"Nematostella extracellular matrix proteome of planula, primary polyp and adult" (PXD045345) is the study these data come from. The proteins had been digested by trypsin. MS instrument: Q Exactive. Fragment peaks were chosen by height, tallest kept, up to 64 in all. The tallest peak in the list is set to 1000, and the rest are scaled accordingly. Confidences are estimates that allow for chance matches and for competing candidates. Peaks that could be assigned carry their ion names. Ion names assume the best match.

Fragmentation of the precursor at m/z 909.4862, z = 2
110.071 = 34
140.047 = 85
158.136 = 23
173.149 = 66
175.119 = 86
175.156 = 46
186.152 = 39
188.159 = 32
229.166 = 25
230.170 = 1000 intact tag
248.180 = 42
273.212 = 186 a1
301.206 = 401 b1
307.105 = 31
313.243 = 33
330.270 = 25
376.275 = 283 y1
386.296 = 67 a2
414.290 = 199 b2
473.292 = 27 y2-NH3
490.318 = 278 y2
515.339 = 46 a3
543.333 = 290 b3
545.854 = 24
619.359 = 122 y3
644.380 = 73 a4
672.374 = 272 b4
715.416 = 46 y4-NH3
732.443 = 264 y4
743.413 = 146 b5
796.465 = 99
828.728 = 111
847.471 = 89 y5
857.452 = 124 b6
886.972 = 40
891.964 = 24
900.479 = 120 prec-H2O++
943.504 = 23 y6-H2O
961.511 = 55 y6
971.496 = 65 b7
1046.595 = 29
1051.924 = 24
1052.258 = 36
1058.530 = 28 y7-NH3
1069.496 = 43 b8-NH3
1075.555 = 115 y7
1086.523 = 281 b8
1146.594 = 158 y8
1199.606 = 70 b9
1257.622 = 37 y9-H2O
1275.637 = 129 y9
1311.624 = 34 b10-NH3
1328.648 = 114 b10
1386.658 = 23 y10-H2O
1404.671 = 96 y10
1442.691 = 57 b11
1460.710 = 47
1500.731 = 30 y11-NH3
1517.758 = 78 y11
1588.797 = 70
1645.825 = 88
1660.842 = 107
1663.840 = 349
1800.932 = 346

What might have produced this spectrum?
{"[TMT6plex]-ALEEANNDLENK[TMT6plex]": "99%"}